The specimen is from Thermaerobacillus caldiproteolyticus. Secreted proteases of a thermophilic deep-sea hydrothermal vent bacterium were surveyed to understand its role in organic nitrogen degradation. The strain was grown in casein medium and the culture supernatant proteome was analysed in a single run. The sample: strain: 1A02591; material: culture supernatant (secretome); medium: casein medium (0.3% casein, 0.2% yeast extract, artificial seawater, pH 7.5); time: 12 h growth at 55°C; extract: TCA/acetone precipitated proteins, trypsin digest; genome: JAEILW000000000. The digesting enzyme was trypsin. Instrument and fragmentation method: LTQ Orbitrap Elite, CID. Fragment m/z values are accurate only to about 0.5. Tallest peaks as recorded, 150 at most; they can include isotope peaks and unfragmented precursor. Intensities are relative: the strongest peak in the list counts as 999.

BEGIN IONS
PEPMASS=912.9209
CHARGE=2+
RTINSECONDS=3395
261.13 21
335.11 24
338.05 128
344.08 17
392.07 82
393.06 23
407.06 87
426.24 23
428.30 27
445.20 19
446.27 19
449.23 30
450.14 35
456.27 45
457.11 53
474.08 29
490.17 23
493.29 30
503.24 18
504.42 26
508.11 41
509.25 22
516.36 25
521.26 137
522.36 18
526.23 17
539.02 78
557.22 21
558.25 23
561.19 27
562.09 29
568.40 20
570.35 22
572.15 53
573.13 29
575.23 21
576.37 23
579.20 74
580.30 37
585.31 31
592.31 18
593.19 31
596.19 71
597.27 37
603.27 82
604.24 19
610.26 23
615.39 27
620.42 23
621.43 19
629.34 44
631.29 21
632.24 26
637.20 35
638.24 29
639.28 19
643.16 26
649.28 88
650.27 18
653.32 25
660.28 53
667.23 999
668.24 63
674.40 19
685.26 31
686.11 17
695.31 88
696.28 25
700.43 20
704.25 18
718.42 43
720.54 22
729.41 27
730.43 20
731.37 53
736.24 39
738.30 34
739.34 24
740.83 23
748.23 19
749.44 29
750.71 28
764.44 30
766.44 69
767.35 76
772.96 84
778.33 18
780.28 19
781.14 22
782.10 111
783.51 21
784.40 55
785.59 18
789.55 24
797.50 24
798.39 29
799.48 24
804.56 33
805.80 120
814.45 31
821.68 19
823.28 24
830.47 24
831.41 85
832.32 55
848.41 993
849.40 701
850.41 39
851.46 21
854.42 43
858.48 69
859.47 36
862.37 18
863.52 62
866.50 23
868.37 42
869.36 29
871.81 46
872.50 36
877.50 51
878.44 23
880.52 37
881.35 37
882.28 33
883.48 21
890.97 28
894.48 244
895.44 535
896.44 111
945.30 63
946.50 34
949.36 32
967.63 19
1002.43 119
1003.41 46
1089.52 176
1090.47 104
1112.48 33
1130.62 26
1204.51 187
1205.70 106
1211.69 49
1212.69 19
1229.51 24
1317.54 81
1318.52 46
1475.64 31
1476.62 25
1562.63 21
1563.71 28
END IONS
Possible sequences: {"VYSGTLDSGSYVM(ox)NSTK": "99%"}
Molecular formula: C77H121N19O30S; Calculated monoisotopic mass: 1823.8247 Da; Mass error: +1.4 ppm; From protein: Elongation factor G (fusA, A0A7V9ZAA2); Species: Thermaerobacillus caldiproteolyticus; Observed mass: 1823.827 Da
Fragment assignments: 335.11 -> y3 | 449.23 -> y4 | 596.19 -> y5 | 695.31 -> y6 | 858.48 -> y7 | 1002.43 -> y9 | 1089.52 -> y10 | 1204.51 -> y11 | 1317.54 -> y12 | 1475.64 -> y14 | 1562.63 -> y15 | 782.10 -> y15^2 | 407.06 -> b4 | 508.11 -> b5 | 736.24 -> b7 | 823.28 -> b8 | 880.52 -> b9 | 1130.62 -> b11 | 1229.51 -> b12 | 579.20 -> y5-NH3 | 772.96 -> y15-H2O^2 | 490.17 -> b5-H2O | 603.27 -> b6-H2O | 862.37 -> b9-H2O | 949.36 -> b10-H2O | 1112.48 -> b11-H2O | 580.30 -> y5-NH3 isotope | 597.27 -> y5 isotope | 604.24 -> b6-H2O isotope | 696.28 -> y6 isotope | 859.47 -> y7 isotope | 1003.41 -> y9 isotope | 1090.47 -> y10 isotope | 1205.70 -> y11 isotope | 1318.52 -> y12 isotope | 1476.62 -> y14 isotope